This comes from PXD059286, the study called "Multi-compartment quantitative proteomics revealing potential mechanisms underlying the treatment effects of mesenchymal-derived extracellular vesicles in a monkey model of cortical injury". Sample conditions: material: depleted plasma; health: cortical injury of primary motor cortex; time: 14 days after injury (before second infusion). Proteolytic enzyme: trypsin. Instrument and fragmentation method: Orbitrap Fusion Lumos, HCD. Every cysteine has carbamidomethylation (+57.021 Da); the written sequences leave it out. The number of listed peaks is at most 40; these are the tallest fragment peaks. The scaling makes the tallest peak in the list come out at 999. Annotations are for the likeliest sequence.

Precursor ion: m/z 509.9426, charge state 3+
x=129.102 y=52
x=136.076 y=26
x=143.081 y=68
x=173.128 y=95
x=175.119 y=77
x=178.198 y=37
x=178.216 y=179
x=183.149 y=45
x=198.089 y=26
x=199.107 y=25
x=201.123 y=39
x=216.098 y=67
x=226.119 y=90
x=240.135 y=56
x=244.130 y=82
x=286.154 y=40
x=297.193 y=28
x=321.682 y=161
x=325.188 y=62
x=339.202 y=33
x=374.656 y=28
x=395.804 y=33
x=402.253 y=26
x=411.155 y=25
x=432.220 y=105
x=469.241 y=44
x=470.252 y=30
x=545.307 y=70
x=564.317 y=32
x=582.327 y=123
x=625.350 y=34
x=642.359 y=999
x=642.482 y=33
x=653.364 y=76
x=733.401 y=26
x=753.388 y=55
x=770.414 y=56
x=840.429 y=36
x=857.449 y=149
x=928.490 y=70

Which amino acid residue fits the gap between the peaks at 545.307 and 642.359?
Observed difference: 97.052. Matching residue: proline (P). Residue mass: 97.053.

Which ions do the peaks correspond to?
175.119 is y(1), 432.220 is y(3), 545.307 is y(4), 642.359 is y(5), 321.682 is y(5)++, 770.414 is y(6), 857.449 is y(7), 928.490 is y(8), 143.081 is b(2), 244.130 is b(3), 286.154 is y(2)-H2O, 753.388 is y(6)-NH3, 840.429 is y(7)-NH3, 226.119 is b(3)-H2O, 325.188 is b(4)-H2O, 469.241 is b(6)-H2O, 582.327 is b(7)-H2O, 653.364 is b(8)-H2O, 173.128 is int. TV-CO, 198.089 is int. SQ-H2O, 201.123 is int. TV, 216.098 is int. SQ, 339.202 is int. QPL

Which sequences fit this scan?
{"AATVGSLASQPLQER": 0.99}

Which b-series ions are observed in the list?
b2 and b3.

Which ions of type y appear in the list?
y1, y3, y4, y5, y6, y7 and y8.

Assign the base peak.
At m/z 642.359: y(5), corresponding to the last 5 residues (PLQER), charge 1+.

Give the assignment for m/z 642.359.
You are looking at y(5) at m/z 642.359, which corresponds to the last 5 residues (PLQER), charge 1+.